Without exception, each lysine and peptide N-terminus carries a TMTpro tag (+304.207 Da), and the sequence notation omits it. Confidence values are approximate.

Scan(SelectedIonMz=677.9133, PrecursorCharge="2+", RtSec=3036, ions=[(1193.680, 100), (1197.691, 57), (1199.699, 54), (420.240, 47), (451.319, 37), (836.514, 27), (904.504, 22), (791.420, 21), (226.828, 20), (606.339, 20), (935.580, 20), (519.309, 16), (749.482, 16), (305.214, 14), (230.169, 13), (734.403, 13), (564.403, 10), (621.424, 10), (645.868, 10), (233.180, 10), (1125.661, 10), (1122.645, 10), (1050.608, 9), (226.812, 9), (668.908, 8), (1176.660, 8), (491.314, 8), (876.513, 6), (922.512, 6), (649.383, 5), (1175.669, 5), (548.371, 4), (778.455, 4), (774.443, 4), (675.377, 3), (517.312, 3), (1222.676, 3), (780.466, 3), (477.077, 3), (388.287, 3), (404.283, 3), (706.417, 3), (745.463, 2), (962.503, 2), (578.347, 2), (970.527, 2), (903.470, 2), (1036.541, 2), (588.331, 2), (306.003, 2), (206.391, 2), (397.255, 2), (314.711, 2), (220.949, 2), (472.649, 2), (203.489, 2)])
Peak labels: 305.214: whole tag, 420.240: b1, 451.319: y1, 491.314: a2, 519.309: b2, 564.403: y2, 578.347: a3, 588.331: b3-H2O, 606.339: b3, 621.424: y3, 668.908: parent-H2O²⁺, 734.403: b5, 749.482: y5, 791.420: b6, 836.514: y6, 876.513: a7, 904.504: b7, 935.580: y7
Peptide candidates:
- DVSAGGLK (prob. 98%)
PTMs: only the fixed ones; Molecular formula: C47[13C]14H105N11[15N]4O18; Calculated mass: 1353.8113 Da; Explained intensity: 44%; Bonds covered: 6 of 7; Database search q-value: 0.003; Protein: PilZ domain-containing protein (Bd2717, Q6MJQ3); Position in protein: 145-152; Protein's organism: Bdellovibrio bacteriovorus; Measured neutral mass: 1353.812 Da

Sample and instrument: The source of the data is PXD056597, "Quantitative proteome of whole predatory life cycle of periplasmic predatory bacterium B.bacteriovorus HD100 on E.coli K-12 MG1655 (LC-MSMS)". Sample origin: Bdellovibrio bacteriovorus HD100. Sample conditions: strain: HD100 and K-12 MG1655; material: cell pellet; genotype: wild type; medium: Ca/HEPES buffer. Protein digestion was performed with trypsin. Measured on Orbitrap Fusion Lumos.